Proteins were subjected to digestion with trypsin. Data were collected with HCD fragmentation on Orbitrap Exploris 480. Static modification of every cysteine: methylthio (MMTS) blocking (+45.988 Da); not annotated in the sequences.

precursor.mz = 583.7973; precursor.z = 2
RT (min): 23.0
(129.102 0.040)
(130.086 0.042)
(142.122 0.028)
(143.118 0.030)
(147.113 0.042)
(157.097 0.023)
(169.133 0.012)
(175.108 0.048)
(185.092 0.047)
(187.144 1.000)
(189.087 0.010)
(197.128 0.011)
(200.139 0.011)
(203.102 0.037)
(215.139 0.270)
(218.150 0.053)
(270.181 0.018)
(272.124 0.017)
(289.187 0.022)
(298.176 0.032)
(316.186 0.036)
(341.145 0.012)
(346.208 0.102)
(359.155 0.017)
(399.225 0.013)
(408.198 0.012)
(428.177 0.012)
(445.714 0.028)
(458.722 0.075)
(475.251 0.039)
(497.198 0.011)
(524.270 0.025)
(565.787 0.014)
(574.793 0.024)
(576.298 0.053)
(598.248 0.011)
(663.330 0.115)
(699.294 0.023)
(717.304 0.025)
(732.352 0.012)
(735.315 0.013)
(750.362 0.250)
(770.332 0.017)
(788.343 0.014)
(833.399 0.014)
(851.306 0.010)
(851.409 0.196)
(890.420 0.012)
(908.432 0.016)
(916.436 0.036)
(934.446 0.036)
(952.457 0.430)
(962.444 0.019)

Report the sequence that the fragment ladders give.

At charge 2+, a precursor m/z of 583.7973 gives a neutral mass of 1165.580 Da.

The y-ion series, read from the C-terminus, with a start of 19.018 (water plus a proton):
y1 147.113: +128.095 = K
y2 218.150: +71.037 = A
y3 289.187: +71.037 = A
y4 346.208: +57.021 = G
y5 475.251: +129.043 = E
y6 576.298: +101.047 = T
y7 663.330: +87.032 = S
y8 750.362: +87.032 = S
y9 851.409: +101.047 = T
y10 952.457: +101.048 = T
Step from the final y ion to the whole peptide (MH+): 214.13 = a gap that could be L/I + T

b series | from N-terminus | start H+ (1.007):
b2 215.139: +214.132 = a gap that could be L/I + T
b3 316.186: +101.047 = T

Result: [214.132]TTSSTEGAAK, incomplete where a mass is shown.

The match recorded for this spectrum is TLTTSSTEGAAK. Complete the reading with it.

- TL: calculated 214.132, observed 214.132
Its calculated mass is 1165.583 Da, and the precursor gives 1165.580.

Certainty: 99%
Assigned peaks:
129.10: y1-H2O
130.09: y1-NH3
147.11: y1
175.11: TT-CO internal
185.09: TT-H2O internal
187.14: a2
189.09: TS internal
197.13: b2-H2O
200.14: y2-H2O
203.10: TT internal
215.14: b2
218.15: y2
289.19: y3
298.18: b3-H2O
316.19: b3
346.21: y4
359.16: TEGA internal
399.23: b4-H2O
475.25: y5
524.27: y11-H2O(2+)
574.79: precursor-H2O(2+)
576.30: y6
663.33: y7
732.35: y8-H2O
750.36: y8
833.40: y9-H2O
851.41: y9
934.45: y10-H2O
952.46: y10